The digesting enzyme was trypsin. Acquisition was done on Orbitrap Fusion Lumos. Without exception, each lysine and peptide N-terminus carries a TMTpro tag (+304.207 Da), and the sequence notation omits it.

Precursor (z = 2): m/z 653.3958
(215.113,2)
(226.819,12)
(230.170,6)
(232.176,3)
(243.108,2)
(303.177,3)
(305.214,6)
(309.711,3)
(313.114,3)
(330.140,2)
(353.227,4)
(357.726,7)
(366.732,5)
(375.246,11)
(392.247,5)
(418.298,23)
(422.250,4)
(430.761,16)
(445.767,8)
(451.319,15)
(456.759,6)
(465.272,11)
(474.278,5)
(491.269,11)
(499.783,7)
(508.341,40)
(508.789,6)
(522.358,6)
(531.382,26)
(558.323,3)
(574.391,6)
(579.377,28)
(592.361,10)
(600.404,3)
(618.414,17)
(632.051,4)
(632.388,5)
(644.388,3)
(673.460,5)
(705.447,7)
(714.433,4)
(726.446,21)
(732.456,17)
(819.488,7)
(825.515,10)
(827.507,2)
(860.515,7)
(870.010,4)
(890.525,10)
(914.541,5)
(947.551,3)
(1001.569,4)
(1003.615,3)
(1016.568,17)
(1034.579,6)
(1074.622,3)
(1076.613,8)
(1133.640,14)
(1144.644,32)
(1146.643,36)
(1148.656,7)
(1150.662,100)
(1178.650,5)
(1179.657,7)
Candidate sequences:
#1 SSLLNALAGR 0.90
Modified residues: only the fixed ones
Formula: C50[13C]7H101N15[15N]2O17
Calculated mass: 1304.7737 Da
Share of listed intensity explained: 9%
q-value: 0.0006
Stretches of unproven order: A8-R10
Peak assignments: 303.18 -> y(3) +AGR; 827.51 -> y(8); 914.54 -> y(9) +S; 392.25 -> b(1) +S; 592.36 -> b(3) +SL; 705.45 -> b(4) +L; 819.49 -> b(5) +N; 890.53 -> b(6) +A; 1003.62 -> b(7) +L; 215.11 -> y(2)-NH3; 644.39 -> precursor-H2O++; 305.21 -> whole tag